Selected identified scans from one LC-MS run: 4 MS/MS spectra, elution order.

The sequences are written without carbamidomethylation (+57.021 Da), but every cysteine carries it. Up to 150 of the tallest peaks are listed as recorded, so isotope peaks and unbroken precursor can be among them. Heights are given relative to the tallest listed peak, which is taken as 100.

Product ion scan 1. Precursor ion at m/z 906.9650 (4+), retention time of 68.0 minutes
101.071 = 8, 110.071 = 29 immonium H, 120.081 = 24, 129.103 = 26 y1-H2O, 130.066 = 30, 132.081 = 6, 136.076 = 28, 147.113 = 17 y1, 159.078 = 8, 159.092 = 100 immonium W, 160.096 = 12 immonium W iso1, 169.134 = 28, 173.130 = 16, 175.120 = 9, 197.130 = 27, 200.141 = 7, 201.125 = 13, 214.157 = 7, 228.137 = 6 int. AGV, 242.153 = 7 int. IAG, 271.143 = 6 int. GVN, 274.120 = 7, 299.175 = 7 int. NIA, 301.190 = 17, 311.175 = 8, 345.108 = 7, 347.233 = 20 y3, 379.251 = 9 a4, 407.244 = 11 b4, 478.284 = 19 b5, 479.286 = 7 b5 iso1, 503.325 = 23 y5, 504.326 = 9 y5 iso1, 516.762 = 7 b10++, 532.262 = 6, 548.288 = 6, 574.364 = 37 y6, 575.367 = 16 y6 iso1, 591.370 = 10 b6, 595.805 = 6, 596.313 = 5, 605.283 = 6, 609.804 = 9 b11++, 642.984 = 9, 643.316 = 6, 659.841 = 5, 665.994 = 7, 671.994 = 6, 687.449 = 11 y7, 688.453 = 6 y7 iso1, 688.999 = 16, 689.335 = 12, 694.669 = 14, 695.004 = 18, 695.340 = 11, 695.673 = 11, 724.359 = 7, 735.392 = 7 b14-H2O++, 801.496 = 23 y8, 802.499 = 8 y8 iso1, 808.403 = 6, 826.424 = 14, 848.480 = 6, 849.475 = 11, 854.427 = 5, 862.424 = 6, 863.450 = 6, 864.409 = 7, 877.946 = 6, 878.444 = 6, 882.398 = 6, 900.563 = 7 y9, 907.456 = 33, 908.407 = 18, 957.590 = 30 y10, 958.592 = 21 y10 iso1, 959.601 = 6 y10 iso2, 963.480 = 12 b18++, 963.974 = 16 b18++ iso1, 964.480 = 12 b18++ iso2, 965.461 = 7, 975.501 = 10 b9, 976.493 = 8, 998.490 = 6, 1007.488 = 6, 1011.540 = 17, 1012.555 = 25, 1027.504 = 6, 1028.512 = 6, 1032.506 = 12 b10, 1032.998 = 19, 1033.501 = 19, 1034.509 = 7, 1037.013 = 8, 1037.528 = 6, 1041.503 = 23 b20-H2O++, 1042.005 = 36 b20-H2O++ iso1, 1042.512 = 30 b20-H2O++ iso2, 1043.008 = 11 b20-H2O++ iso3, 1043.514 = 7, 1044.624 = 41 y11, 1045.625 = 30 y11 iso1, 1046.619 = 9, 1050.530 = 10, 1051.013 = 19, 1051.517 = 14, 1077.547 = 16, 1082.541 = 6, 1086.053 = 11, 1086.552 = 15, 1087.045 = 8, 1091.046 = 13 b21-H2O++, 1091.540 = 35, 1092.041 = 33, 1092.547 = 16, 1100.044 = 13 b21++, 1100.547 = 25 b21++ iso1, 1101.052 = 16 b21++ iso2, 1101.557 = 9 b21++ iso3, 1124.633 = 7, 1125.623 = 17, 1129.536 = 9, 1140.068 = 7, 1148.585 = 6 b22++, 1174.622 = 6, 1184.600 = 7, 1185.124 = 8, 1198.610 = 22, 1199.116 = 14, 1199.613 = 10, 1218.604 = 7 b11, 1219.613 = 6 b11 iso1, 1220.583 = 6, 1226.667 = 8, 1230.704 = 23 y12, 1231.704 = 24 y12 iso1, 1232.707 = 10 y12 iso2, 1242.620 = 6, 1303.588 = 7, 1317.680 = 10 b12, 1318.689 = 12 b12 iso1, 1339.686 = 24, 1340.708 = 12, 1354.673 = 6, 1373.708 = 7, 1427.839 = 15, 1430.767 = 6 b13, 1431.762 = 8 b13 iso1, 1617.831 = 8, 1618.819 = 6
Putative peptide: LGVHALSCHGWVLGEHGDSSVPVWSGVNIAGVSLK
Estimated probability: 99%
Lower-ranked matches: none close

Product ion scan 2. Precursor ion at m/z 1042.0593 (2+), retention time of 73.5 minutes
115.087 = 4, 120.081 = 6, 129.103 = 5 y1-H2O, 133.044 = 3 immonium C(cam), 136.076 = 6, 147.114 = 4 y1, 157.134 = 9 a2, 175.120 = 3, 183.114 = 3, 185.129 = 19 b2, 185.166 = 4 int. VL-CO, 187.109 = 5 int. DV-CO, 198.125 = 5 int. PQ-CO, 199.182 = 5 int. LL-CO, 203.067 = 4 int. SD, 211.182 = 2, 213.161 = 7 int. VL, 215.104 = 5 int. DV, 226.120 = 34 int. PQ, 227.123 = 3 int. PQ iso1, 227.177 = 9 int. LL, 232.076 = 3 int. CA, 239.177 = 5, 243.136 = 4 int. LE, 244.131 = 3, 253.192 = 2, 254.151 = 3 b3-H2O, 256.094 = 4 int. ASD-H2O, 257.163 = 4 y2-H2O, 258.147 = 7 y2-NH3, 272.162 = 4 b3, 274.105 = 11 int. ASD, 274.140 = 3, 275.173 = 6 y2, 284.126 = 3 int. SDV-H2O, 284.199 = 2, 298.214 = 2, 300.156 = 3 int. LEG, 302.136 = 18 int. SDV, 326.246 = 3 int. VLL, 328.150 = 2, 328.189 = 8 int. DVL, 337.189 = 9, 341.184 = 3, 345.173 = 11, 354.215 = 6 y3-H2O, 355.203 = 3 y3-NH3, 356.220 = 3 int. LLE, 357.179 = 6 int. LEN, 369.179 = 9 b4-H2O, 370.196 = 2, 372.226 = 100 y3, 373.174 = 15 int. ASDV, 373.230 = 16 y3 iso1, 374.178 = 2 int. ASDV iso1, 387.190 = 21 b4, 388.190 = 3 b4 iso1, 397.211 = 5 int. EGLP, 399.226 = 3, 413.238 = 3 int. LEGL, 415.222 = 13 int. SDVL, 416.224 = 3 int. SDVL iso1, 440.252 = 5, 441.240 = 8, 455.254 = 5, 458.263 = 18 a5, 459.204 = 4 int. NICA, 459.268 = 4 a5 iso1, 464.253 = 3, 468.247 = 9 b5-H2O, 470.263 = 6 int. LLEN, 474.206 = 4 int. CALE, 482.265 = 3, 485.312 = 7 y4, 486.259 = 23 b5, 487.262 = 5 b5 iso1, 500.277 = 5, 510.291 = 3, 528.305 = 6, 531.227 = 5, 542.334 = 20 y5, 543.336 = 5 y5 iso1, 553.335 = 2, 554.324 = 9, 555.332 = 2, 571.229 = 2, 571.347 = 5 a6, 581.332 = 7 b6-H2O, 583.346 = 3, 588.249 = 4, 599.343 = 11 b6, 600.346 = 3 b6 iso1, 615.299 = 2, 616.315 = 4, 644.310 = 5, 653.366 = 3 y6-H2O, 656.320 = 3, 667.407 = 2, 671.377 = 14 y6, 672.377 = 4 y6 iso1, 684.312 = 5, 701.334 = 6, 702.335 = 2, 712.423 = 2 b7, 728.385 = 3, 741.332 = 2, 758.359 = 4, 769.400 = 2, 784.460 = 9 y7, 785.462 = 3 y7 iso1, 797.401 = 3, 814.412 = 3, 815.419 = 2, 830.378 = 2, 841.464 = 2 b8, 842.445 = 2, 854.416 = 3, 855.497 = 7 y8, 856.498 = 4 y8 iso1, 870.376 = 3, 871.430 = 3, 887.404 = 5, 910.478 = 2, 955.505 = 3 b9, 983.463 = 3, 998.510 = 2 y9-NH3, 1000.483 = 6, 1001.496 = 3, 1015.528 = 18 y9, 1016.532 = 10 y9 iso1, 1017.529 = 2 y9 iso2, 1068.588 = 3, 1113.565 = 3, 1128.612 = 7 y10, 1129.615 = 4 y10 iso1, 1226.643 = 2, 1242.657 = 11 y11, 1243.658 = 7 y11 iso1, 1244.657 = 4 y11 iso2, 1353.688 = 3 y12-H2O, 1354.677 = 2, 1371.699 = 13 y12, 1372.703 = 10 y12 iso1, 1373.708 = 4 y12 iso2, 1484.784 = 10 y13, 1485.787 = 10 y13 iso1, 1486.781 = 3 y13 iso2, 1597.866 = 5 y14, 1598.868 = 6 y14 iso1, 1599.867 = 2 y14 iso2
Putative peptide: LASDVLLENICALEGLPQK
Estimated probability: 99%
Lower-ranked matches: none close

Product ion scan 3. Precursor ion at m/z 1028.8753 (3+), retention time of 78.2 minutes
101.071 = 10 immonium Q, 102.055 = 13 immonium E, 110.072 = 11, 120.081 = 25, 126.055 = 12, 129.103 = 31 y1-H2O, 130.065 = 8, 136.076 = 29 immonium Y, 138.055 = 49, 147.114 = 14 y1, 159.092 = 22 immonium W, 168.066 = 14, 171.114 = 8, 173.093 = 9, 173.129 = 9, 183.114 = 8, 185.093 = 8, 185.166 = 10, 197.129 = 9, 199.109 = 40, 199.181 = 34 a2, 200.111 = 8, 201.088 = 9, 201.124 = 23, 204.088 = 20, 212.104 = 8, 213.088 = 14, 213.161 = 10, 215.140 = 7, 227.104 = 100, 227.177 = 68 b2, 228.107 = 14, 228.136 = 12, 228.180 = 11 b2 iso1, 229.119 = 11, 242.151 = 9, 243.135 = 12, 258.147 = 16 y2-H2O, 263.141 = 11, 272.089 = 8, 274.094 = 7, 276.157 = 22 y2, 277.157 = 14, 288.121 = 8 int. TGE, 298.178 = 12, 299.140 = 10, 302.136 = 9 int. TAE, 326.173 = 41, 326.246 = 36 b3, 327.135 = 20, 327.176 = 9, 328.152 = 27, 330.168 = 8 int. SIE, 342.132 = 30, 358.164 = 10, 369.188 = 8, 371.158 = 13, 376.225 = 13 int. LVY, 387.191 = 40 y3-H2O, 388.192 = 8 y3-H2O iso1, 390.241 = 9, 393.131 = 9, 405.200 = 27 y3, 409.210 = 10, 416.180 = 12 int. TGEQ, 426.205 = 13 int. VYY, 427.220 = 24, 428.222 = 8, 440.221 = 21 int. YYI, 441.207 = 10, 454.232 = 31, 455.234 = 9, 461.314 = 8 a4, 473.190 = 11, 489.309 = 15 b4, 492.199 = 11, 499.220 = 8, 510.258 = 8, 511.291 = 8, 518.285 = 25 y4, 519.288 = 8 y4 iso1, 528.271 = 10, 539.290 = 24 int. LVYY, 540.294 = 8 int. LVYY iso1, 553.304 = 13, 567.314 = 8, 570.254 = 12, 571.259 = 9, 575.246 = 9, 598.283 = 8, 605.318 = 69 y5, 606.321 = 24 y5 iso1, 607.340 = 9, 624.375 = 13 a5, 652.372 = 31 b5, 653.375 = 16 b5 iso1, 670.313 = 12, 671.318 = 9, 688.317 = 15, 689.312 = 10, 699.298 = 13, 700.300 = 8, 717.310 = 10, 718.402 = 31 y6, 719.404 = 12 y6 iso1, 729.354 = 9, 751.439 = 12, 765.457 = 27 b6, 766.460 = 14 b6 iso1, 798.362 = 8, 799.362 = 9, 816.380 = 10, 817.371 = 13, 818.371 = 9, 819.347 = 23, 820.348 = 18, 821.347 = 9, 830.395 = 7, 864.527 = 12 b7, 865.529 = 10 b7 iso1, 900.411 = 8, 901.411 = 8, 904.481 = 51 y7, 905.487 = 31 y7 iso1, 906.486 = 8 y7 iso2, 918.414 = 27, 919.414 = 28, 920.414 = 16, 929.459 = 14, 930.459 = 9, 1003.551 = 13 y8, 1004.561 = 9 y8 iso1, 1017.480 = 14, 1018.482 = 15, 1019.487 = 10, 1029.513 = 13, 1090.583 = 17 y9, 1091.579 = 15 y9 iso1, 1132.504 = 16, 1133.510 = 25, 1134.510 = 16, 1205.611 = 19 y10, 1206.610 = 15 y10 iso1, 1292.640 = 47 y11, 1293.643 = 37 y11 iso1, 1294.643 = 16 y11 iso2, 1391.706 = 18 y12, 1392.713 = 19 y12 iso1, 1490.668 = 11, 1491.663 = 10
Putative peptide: LLVYYIVTGEQTAELVSDSVWLSIEEK
Estimated probability: 99%
Lower-ranked matches: none close

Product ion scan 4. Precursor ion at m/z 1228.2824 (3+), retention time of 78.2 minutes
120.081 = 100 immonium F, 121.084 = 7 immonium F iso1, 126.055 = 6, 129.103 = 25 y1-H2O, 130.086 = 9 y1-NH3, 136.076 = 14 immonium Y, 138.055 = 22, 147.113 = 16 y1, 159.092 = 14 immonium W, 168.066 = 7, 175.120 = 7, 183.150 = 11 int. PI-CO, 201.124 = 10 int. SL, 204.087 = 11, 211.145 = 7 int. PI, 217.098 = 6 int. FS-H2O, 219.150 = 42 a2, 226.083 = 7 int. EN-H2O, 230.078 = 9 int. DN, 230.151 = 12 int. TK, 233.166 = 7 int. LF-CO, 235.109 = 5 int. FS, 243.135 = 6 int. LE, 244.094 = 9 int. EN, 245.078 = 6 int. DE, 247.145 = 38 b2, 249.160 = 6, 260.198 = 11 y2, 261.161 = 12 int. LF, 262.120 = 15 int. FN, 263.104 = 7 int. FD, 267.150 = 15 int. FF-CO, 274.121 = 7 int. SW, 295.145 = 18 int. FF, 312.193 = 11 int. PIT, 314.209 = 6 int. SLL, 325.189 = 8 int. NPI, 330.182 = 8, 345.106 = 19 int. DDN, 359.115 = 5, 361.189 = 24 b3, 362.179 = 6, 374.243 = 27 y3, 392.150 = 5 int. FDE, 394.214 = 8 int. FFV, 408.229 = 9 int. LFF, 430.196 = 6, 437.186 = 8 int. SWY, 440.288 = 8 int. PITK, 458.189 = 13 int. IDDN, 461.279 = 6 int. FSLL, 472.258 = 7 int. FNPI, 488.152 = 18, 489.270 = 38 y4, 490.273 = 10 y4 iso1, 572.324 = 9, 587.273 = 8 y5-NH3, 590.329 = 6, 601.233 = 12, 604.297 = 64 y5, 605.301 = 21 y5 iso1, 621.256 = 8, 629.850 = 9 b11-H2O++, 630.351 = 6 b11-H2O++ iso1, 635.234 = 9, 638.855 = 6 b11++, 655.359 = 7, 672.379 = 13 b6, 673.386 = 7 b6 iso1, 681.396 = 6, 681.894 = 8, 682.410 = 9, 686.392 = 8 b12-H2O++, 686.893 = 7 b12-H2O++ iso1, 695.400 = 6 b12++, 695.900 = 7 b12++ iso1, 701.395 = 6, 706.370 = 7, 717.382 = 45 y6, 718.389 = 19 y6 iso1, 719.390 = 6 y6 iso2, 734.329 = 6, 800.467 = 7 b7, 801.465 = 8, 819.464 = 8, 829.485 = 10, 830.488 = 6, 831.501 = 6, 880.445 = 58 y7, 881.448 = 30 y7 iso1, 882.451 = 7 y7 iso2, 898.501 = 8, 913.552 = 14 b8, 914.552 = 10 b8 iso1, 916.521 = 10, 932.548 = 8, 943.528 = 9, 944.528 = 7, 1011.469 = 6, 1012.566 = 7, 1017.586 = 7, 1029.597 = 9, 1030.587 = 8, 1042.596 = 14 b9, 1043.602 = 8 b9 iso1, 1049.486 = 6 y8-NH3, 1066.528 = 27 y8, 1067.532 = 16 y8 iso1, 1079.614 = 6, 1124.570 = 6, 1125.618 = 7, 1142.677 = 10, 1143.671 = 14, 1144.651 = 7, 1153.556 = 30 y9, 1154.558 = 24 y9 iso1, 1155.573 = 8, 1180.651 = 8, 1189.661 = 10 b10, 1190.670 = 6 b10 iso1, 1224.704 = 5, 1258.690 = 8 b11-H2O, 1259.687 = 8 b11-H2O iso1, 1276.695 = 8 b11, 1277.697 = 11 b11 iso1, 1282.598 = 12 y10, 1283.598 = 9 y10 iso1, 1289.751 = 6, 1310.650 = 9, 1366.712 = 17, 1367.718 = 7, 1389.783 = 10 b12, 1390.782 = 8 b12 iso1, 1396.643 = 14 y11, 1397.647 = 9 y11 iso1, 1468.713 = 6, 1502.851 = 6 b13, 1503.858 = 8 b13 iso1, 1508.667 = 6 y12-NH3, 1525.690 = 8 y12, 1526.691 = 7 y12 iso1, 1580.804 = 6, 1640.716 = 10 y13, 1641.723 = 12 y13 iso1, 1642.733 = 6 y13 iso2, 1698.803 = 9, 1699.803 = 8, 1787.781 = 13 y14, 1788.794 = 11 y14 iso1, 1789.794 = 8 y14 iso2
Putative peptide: VFNPITKLEFSLLFFVFDENESWYIDDNIK
Estimated probability: 99%
Lower-ranked matches: none close

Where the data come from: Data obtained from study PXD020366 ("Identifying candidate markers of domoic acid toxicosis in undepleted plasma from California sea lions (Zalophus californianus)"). Sample from Zalophus californianus. Re-analysis of undepleted plasma from California sea lions with or without chronic domoic acid toxicosis, to find candidate protein markers of the disease. 31 plasma samples (14 with toxicosis, 17 without) were analysed in randomized order by label-free shotgun proteomics, with a pooled sample as technical replicate. Plasma diluted, reduced (DTT), alkylated (chloroacetamide), LysC/trypsin digested, C18 spin-column cleanup; nanoLC C18 65 min gradient on Orbitrap Fusion Lumos, positive mode, data-dependent HCD, high-resolution MS1 and MS2, label-free MS1 quantification. Sample conditions: material: plasma, undepleted. Proteolytic enzyme: trypsin. Analysis was carried out on Orbitrap Fusion Lumos.